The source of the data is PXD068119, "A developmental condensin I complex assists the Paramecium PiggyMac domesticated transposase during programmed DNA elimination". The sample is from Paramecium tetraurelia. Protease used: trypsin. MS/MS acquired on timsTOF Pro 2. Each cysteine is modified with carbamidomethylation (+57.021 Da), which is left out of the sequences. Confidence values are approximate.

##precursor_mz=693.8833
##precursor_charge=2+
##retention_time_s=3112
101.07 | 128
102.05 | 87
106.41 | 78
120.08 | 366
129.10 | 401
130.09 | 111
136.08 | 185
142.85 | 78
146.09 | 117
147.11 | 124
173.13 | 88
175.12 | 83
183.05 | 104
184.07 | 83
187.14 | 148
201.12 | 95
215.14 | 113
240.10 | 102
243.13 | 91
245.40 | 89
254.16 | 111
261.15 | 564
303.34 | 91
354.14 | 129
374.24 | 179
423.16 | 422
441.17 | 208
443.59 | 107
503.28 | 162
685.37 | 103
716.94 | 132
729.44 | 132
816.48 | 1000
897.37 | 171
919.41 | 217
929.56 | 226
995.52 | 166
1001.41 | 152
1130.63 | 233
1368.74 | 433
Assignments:
  147.11 y1
  261.15 y2
  374.24 y3
  503.28 y4
  729.44 y6
  816.48 y7
  929.56 y8
  1130.63 y10
  129.10 y1-H2O
  130.09 y1-NH3
  240.10 b2-NH3
  354.14 b3-NH3
  441.17 b4-NH3
  995.52 b9-H2O
  101.07 a1
  173.13 internal SL-CO
  201.12 internal SL
  215.14 internal IE-CO
  243.13 internal IE
  102.05 immonium E
Leading candidate: QQNSLSIIEINK
Match confidence: secure
Modifications: none | Formula: C59H103N17O21 | Cleavages seen: 8 of 11 | Residues whose order the peaks leave open: N3-S4